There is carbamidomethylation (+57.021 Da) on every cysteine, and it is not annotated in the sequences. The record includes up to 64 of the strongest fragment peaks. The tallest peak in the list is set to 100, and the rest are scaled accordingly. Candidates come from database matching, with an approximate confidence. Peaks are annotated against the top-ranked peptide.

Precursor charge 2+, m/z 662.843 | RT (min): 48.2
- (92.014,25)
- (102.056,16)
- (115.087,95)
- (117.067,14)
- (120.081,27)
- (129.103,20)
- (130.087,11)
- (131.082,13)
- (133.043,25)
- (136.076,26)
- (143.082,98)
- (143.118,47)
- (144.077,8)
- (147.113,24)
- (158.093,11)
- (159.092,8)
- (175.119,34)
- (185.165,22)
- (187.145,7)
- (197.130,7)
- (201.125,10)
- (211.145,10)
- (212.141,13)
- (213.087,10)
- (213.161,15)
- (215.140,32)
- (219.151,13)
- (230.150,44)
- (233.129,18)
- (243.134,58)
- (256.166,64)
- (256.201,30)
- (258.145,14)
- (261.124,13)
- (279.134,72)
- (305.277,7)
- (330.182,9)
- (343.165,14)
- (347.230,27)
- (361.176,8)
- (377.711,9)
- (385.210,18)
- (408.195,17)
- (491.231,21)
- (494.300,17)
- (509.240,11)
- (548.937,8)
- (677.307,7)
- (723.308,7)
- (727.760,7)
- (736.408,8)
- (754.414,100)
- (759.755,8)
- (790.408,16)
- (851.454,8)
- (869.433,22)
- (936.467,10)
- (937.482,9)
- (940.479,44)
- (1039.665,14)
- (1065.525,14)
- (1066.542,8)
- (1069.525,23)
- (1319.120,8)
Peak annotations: 147.113 [y1 +K]; 347.230 [y3 +TV]; 494.300 [y4 +F]; 754.414 [y6 +PY]; 377.711 [y6 2+]; 940.479 [y8 +AD]; 1069.525 [y9 +E]; 143.082 [b1 +(carb)-V]; 256.166 [b2 +L]; 385.210 [b3 +E]; 129.103 [y1-H2O]; 130.087 [y1-NH3]; 736.408 [y6-H2O]; 115.087 [a1]; 201.125 [internal TV]; 213.087 [internal DP]; 215.140 [internal LE-CO]; 233.129 [internal PY-CO]; 243.134 [internal LE]; 261.124 [internal PY]; 408.195 [internal PYF]; 509.240 [internal PYFT]; 102.056 [Imm-E]; 120.081 [Imm-F]; 136.076 [Imm-Y]
Plausible peptides: {"(carb)-VLEADPYFTVK": "highly likely"}
Chemical formula: C62H93N13O19 | Calculated monoisotopic mass: 1323.6711 Da | Backbone bonds with an ion: 7 of 10 | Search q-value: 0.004 | Measured neutral mass: 1323.671 Da | Order taken from the database: A4-D5, P6-Y7, T9-V10

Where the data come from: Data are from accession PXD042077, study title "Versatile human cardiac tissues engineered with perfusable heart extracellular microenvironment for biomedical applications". Taxon: Sus scrofa domesticus. Experimental condition: material: decellularized heart extracellular matrix hydrogel. The proteins underwent trypsin digestion. Recorded with HCD fragmentation (instrument: Q Exactive HF).